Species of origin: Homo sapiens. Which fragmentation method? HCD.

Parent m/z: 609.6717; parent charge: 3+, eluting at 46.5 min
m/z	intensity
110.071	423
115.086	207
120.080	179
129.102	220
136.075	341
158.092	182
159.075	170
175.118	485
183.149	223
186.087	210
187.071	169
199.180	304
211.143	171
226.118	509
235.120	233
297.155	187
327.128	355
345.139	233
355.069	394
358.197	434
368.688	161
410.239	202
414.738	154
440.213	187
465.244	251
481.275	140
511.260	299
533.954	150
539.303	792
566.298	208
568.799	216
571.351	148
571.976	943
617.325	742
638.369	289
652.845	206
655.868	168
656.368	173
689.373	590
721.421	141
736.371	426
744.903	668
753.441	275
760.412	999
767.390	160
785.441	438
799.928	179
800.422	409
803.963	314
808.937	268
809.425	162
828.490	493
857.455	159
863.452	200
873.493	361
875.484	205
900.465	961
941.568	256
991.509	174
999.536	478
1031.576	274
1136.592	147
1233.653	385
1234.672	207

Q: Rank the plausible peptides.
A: LPQALAPHVDFVGGLHR
Confidence: 99%

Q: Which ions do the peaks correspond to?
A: 175.118 -> y1 +R | 539.303 -> y5 | 638.369 -> y6 +V | 785.441 -> y7 +F | 900.465 -> y8 +D | 999.536 -> y9 +V | 1136.592 -> y10 +H | 568.799 -> y10²⁺ | 1233.653 -> y11 +P | 617.325 -> y11²⁺ | 652.845 -> y12²⁺ +A | 744.903 -> y14²⁺ +AL | 808.937 -> y15²⁺ +Q | 857.455 -> y16²⁺ +P | 571.976 -> y16³⁺ | 211.143 -> b2 +LP | 410.239 -> b4 +QA | 414.738 -> b8²⁺ | 158.092 -> y1-NH3 | 799.928 -> y15-H2O²⁺ | 800.422 -> y15-NH3²⁺ | 183.149 -> a2 | 226.118 -> int(PQ) | 235.120 -> int(PH) | 297.155 -> int(PQA) | 481.275 -> int(PQALA) | 110.071 -> imm. H | 120.080 -> imm. F